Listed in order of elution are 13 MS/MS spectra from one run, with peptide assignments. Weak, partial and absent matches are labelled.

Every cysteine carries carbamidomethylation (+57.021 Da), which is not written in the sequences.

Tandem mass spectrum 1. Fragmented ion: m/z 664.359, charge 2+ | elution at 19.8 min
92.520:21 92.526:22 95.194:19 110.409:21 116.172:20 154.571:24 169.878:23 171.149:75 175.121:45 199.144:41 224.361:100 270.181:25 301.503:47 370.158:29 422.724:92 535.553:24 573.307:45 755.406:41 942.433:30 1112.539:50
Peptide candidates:
  VVAVDRDAQGAAR, probable, 90%
Formula: C54H94N20O19
Calculated mass: 1326.7004 Da
Bond coverage: 5 of 12
Observed mass: 1326.703 Da
Peak labels:
171.149 a2
175.121 y1
199.144 b2
270.181 b3
422.724 y8++
573.307 y6
755.406 b7
942.433 y9-NH3
1112.539 y11-NH3

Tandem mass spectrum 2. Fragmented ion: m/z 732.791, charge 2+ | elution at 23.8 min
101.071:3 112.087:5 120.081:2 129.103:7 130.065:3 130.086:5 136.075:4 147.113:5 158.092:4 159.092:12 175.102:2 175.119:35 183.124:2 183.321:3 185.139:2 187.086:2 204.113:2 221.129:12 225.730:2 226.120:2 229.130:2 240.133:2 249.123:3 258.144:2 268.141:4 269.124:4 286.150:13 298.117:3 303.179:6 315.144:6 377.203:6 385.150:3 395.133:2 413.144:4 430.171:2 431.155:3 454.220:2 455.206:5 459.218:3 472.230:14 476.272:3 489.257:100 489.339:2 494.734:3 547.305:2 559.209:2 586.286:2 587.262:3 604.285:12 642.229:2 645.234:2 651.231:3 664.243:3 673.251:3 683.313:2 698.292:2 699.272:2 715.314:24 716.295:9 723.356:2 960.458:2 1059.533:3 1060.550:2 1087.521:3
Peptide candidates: no confident match
Observed mass: 1463.567 Da

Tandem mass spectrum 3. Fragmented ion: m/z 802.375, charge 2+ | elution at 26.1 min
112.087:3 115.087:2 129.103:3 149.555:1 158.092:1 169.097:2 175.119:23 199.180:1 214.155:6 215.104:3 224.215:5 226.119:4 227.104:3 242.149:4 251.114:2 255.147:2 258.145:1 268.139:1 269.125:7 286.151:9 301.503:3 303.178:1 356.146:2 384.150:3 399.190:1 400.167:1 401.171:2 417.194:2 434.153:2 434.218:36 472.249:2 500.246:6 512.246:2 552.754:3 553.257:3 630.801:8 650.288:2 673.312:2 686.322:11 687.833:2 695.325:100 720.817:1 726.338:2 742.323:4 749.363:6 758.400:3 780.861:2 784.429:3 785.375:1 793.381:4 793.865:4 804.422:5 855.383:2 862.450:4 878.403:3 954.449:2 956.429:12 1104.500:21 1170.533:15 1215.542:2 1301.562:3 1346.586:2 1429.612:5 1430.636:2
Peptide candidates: no peptide assigned
Observed mass: 1602.735 Da

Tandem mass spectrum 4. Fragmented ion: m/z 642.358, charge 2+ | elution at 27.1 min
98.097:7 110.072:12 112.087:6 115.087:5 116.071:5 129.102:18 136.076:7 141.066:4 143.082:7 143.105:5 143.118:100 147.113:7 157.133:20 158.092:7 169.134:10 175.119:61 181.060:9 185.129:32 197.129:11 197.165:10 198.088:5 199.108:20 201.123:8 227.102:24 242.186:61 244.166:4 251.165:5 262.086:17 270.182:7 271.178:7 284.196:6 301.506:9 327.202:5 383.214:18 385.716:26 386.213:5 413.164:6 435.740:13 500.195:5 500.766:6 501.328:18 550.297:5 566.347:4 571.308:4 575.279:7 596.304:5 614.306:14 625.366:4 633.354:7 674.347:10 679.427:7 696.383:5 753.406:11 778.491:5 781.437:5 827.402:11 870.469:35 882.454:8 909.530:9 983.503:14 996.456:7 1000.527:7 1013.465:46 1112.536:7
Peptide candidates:
  ALVTEGPDAVRR, probable, 85%
Formula: C54H94N18O18
Calculated mass: 1282.6993 Da
Bond coverage: 6 of 11
Taxon: Streptomyces peucetius
Observed mass: 1282.701 Da
Peak labels:
112.087 immonium R-NH3
157.133 a2
158.092 y1-NH3
175.119 y1
185.129 b2
284.196 b3
385.716 y7++
500.766 y9++
501.328 y4
550.297 y10++
571.308 b6
633.354 parent-H2O++
696.383 y6-NH3
753.406 y7-NH3
882.454 y8-NH3
983.503 y9-NH3
1000.527 y9

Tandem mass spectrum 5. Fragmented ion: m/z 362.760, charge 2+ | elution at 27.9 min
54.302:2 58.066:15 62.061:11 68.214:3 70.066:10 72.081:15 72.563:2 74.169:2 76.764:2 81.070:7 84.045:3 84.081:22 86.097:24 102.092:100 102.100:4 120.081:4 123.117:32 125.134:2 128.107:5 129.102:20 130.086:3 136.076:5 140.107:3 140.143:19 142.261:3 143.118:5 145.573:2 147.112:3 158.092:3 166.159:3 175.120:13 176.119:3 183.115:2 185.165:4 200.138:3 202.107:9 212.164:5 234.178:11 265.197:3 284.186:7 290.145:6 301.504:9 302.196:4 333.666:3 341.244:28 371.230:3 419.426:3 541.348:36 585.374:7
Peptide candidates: no confident match
Observed mass: 723.505 Da

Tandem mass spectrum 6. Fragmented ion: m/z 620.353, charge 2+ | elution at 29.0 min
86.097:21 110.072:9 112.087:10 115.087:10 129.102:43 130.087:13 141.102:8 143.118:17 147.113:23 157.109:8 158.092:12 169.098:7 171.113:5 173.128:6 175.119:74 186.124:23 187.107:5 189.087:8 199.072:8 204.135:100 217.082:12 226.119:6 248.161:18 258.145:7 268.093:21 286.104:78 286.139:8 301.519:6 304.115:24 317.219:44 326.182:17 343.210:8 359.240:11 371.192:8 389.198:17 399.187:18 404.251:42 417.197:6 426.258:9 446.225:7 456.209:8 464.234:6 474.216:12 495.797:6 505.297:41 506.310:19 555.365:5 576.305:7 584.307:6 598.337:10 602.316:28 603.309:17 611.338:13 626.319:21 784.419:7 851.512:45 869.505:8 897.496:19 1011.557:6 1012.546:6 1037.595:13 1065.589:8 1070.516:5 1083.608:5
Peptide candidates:
  RALCSVLPPAR, possible, 45%
  WVRENVPALR, unlikely, 15%
More than one sequence is compatible with the scan.
Observed mass: 1238.691 Da
Peak labels (top candidate):
86.097 immonium L/I
112.087 immonium R-NH3
157.109 y1-H2O
158.092 y1-NH3
175.119 y1
286.139 b5-NH3++
326.182 y3-NH3
343.210 y3
869.505 a8
897.496 b8
1037.595 a10
1065.589 b10
1083.608 y10

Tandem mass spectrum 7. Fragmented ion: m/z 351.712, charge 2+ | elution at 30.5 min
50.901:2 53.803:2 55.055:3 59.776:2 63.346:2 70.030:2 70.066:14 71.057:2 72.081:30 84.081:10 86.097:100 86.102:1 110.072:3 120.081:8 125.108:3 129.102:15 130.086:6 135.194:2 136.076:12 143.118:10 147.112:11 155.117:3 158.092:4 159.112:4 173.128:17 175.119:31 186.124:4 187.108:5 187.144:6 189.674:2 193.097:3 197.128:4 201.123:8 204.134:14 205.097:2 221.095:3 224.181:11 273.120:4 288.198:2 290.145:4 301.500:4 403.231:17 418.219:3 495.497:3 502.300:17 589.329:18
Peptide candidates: unknown
Observed mass: 701.409 Da

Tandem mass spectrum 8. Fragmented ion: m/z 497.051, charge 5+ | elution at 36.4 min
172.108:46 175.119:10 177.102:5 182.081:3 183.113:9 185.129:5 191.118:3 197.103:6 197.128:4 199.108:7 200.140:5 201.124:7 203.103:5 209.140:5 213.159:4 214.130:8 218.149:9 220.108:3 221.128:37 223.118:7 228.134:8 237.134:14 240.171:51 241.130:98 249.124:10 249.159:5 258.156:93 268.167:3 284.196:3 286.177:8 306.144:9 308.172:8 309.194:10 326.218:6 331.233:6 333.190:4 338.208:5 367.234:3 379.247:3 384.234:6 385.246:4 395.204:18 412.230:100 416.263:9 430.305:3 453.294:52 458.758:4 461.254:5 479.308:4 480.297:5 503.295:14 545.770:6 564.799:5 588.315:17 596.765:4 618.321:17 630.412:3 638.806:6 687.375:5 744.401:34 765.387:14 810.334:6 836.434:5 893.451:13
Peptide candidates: unassigned
Observed mass: 2480.219 Da

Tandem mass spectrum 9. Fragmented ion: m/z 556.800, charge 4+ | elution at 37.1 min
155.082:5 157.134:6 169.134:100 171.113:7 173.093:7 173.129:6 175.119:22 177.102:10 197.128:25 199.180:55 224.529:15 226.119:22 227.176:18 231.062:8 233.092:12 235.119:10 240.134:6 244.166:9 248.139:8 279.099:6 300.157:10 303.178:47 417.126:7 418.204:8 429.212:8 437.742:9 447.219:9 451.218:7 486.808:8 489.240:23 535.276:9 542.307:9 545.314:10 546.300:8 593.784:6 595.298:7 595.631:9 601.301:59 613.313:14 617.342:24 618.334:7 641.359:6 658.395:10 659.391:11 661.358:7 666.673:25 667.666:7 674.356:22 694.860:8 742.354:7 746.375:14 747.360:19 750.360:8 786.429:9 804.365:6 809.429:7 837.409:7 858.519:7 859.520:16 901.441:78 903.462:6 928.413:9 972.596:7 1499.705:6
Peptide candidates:
  VASARGLVAEVEVLPM(ox)PAAGDR, likely, 75%
Observed mass: 2223.171 Da
Peak labels:
171.113 b2
175.119 y1
240.134 b3-H2O
418.204 y4
489.240 y5
542.307 b6
641.359 b13++

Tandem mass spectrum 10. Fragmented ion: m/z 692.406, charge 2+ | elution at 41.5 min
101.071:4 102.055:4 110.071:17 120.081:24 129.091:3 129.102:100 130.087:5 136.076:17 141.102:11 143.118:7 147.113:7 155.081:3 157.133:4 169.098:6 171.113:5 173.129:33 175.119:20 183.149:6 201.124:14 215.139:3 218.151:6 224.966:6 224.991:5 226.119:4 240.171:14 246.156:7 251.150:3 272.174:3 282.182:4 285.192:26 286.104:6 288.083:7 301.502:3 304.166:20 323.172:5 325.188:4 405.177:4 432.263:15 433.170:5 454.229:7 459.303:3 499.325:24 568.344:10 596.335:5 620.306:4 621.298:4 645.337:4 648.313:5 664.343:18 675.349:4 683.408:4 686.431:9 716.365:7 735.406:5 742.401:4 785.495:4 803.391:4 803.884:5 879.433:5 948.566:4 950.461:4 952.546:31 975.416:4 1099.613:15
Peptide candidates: no reliable match
Observed mass: 1382.797 Da

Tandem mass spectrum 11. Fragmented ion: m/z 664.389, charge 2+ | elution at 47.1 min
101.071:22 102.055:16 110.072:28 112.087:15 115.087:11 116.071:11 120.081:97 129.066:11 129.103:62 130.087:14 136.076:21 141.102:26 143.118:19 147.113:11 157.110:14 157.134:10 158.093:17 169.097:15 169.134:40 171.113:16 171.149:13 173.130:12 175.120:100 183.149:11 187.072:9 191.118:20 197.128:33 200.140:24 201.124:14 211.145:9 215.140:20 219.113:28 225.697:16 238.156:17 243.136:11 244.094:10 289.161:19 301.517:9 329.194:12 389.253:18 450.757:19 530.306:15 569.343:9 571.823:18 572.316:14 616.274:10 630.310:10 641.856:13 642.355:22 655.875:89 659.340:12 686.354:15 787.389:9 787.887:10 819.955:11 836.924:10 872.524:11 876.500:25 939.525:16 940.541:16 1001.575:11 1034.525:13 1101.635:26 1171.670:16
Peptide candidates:
  LGRESVLAVLDR, likely, 70%
Observed mass: 1326.763 Da
Peak labels:
102.055 immonium E
112.087 immonium R-NH3
143.118 a2
157.110 y1-H2O
158.093 y1-NH3
171.113 b2
175.120 y1
642.355 b6
655.875 parent-NH3++
872.524 y8
1001.575 y9

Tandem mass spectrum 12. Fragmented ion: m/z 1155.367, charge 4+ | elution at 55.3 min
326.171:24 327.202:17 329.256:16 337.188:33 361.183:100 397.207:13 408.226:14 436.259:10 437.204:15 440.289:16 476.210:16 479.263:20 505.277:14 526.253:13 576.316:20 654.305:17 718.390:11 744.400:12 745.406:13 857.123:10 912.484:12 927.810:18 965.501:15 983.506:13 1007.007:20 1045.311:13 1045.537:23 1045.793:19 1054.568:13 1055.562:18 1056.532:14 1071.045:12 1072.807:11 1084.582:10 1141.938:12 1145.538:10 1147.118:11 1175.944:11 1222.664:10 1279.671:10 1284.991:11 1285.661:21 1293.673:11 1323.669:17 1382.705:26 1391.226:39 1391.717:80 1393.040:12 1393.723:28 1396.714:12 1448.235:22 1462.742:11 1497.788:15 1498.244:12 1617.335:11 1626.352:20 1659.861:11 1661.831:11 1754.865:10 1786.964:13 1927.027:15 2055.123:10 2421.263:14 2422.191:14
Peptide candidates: not identified
Observed mass: 4617.439 Da

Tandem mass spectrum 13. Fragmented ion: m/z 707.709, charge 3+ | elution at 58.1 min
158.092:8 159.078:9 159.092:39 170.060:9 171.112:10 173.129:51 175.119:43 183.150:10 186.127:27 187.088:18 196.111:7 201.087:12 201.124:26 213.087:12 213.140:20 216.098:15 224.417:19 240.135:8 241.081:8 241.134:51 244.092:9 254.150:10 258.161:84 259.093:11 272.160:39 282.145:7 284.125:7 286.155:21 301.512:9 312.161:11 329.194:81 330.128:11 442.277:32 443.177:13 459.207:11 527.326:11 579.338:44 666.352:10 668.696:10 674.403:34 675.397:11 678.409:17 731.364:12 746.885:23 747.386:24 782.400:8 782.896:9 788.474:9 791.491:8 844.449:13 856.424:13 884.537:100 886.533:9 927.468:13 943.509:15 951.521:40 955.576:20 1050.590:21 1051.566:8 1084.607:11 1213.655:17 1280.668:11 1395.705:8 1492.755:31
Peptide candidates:
  WVTGLAPDTEVCLVHLPGR isolated at M+1, probable, 90%
Formula: C95H150N26O27S
Calculated mass: 2119.0884 Da
Bond coverage: 12 of 18
Observed mass: 2120.105 Da (M+1 peak)
Peak labels:
158.092 y1-NH3
159.078 internal TG
159.092 immonium W
171.112 internal GL
175.119 y1
213.087 internal PD
254.150 internal TGL-H2O
258.161 a2
272.160 internal TGL
284.125 internal APD
286.155 b2
329.194 y3
442.277 y4
443.177 internal PDTE
579.338 y5
678.409 y6
746.885 y13++
747.386 y13++ isotope
782.400 y14++
782.896 y14++ isotope
791.491 y7
951.521 y8
1050.590 y9
1395.705 y12
1492.755 y13
Probably co-isolated: TVEEAPLPALFAR (2+, m/z 707.39): b2 201.124, b4 459.207, y6 674.403, y8 884.537, y9 955.576, y11 1213.655

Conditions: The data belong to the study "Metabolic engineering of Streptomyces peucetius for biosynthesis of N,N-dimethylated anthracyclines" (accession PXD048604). Sample: Streptomyces peucetius subsp. caesius. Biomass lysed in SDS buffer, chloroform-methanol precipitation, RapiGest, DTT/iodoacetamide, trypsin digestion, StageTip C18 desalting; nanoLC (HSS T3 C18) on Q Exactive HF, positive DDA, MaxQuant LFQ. For digestion, trypsin was used. MS/MS on Q Exactive HF, fragmentation by HCD.